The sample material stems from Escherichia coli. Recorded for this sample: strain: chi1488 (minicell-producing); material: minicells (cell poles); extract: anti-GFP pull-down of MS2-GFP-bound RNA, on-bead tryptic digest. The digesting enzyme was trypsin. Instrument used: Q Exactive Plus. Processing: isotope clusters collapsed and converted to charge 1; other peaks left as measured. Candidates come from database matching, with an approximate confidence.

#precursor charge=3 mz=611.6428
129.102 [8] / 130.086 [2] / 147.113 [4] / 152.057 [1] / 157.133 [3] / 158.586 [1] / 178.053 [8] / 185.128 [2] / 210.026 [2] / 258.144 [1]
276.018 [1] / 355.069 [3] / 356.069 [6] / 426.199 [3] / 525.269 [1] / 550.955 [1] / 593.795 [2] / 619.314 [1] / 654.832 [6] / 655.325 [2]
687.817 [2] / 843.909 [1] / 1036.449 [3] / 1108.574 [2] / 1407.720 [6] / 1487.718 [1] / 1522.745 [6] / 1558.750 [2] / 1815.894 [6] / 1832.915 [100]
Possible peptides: {"[-17.0265]-QAKDVAESDRGFSLAQK": "very strong, 99%"}
Modifications: cyclisation to pyroglutamate on the N-terminus
Formula: C78H125N23O28
Explained intensity: 78%
Backbone bonds with an ion: 10 of 16
From protein: Aconitate hydratase B (acnB, P36683)
Species: Escherichia coli
Observed mass: 1831.907 Da
Order taken from the database: Q1-A2, S8-S13
Peaks accounted for:
| m/z | ion |
|---|---|
| 129.102 | y1-18 |
| 130.086 | y1-17 |
| 147.113 | y1 |
| 258.144 | y2-17 |
| 426.199 | b4 |
| 525.269 | b5 |
| 550.955 | y15^3 |
| 619.314 | y11^2 |
| 654.832 | y12^2 |
| 687.817 | b13^2 |
| 843.909 | b16^2 |
| 1108.574 | y10 |
| 1407.720 | y13 |
| 1487.718 | b14 |
| 1522.745 | y14 |
| 1558.750 | b15 |
| 1832.915 | precursor |